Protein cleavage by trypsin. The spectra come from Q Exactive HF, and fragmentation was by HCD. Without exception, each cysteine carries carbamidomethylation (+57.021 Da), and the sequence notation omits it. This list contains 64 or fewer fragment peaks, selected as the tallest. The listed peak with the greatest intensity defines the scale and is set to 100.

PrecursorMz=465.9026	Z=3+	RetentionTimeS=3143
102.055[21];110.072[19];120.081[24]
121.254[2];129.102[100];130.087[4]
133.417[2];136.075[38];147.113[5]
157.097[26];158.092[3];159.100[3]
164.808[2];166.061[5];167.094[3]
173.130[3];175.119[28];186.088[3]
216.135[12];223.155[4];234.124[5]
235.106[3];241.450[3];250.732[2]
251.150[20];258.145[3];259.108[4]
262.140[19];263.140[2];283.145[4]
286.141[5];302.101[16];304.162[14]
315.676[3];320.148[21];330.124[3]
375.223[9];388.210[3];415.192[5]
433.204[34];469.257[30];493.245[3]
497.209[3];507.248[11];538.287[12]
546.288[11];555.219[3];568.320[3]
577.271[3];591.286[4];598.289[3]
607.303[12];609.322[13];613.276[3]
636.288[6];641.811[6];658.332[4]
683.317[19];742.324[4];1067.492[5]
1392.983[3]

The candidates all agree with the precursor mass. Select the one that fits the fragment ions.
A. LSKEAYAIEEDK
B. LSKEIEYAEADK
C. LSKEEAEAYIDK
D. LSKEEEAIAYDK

LSKEEAEAYIDK, choice C. Matching b and y ions: 5 for A, 6 for B, 9 for C and 6 for D.

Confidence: almost certain, 99%
Identified fragments: 129.10: y1-H2O, 136.08: imm(Y), 102.06: imm(E), 262.14: y2, 609.32: y5, 538.29: y4, 375.22: y3, 641.81: y11^2, 147.11: y1, 1067.49: y9, 130.09: y1-NH3, 658.33: b6, 598.29: y10^2, 173.13: a2